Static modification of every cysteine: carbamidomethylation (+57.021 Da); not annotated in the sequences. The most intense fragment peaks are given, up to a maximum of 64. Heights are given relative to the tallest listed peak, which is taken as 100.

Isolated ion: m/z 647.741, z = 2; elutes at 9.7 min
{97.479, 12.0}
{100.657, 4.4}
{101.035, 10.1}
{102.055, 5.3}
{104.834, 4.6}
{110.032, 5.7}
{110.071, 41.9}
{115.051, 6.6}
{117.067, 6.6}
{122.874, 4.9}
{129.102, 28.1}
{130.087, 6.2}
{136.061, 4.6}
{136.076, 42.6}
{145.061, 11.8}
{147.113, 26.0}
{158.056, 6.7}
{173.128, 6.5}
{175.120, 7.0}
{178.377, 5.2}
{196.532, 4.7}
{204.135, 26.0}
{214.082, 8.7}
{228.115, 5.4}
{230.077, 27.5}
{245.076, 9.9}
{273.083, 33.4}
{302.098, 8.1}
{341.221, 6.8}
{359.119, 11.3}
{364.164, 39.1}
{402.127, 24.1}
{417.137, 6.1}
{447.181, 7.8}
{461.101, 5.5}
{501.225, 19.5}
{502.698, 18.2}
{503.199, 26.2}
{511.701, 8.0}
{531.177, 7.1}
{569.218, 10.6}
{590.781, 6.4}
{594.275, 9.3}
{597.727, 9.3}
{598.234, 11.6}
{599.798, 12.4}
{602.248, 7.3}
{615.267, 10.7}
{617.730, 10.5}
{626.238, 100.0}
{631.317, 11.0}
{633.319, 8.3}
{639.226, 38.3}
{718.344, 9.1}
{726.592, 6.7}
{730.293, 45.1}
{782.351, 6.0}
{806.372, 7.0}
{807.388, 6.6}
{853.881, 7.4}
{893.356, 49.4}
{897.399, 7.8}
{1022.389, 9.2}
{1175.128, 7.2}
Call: [+43.0058]-GGDEYDNHCGK [firm, 99%]
Modifications: carbamylation on the N-terminus | Organism: Homo sapiens | Order not shown by the fragments: none
Annotated peaks: 101.035 (b1), 102.055 (imm E), 110.071 (imm H), 129.102 (y1-H2O), 130.087 (y1-NH3), 136.076 (imm Y), 147.113 (y1), 158.056 (b2), 204.135 (y2), 230.077 (int. DN), 245.076 (int. DE), 273.083 (b3), 302.098 (int. GDE), 364.164 (y3), 402.127 (b4), 447.181 (y7++), 501.225 (y4), 502.698 (y8-H2O++), 511.701 (y8++), 569.218 (y9++), 597.727 (y10++), 598.234 (y5-NH3), 615.267 (y5), 639.226 (prec-NH3++), 730.293 (y6), 893.356 (y7)

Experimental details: The sample was prepared from Homo sapiens. Sample conditions: strain: U2OS; treatment: untreated; time: 0 h; extract: His10-SUMO-2 conjugate purification (denaturing). Proteolysis: trypsin. Note that fragmentation was by HCD.